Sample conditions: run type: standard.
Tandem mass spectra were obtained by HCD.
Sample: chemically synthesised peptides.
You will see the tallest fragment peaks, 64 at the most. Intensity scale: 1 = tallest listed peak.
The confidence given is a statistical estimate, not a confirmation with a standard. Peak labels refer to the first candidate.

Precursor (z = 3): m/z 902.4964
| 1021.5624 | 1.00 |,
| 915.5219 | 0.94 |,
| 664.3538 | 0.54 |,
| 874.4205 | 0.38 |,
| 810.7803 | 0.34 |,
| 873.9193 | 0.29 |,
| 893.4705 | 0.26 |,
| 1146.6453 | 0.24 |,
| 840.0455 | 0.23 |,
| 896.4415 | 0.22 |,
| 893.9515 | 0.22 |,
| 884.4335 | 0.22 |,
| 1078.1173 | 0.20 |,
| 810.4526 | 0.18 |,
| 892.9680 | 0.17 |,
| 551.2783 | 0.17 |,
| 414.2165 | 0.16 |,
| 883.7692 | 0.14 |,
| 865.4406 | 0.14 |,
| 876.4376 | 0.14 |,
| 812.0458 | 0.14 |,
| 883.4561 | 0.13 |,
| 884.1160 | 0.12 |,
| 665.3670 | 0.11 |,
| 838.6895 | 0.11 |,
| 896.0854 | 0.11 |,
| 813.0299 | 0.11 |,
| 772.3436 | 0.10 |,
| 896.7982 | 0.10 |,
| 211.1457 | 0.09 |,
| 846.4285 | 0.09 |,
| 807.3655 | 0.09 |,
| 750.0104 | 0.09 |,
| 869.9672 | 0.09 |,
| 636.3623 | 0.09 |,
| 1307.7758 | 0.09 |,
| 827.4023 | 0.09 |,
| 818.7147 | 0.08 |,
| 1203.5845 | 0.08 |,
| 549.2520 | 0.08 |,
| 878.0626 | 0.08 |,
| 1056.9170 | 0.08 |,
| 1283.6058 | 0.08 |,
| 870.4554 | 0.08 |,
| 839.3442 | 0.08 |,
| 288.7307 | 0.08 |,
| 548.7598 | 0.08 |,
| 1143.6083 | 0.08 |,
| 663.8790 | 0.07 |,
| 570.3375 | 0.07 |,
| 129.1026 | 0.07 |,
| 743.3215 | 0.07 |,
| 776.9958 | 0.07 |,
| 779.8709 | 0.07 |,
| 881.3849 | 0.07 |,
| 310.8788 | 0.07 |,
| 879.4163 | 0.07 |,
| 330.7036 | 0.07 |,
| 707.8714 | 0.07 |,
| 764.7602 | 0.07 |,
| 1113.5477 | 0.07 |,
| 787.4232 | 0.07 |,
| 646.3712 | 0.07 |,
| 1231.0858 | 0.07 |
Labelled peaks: y16++ (915.5219) | y18++ (1021.5624) | y19++ (1078.1173) | y20++ (1146.6453) | y20+++ (764.7602) | y21+++ (810.4526) | b3 (414.2165) | b4 (551.2783) | b5 (664.3538) | b7 (876.4376) | b10 (1143.6083) | a5 (636.3623) | y21+++ iso1 (810.7803)
Proposed peptide: LYHHLPDPGLPQPLALPVRTWER
Posterior probability: 60%
Alternative assignments: anything else [40%]